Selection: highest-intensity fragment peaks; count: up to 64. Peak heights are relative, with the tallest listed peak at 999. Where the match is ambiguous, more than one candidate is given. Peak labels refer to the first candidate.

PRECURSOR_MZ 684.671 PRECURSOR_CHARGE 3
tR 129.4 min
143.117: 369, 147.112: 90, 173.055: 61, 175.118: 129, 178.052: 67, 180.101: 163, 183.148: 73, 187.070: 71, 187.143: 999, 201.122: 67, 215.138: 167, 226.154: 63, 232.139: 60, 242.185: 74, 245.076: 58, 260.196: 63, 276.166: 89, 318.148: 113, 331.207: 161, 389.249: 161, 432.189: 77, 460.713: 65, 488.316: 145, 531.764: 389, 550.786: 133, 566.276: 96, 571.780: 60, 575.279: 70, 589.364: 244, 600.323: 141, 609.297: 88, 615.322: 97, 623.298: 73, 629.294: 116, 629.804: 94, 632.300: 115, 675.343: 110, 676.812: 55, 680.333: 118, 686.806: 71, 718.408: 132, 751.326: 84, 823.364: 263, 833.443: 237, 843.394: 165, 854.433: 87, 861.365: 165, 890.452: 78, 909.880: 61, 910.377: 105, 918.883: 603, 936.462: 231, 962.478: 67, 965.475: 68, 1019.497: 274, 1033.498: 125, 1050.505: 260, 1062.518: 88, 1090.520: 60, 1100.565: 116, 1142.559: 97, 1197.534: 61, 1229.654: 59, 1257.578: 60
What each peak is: y1 (175.118) | y2 (276.166) | y3 (389.249) | y4 (488.316) | y5 (589.364) | y6 (718.408) | y8 (962.478) | y9 (1019.497) | y11(2+) (615.322) | y16(2+) (854.433) | b2 (173.055) | b9 (823.364) | b10(2+) (460.713) | b11 (1033.498) | b12 (1090.520)
Top candidate: GDTAGVH[+57.0215]GAPLGEDETVLTR - leaning, 70%

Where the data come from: The sample: organism: Synechococcus; treatment: cyanophage infection. Digested with trypsin. Which instrument and fragmentation? Q Exactive and HCD.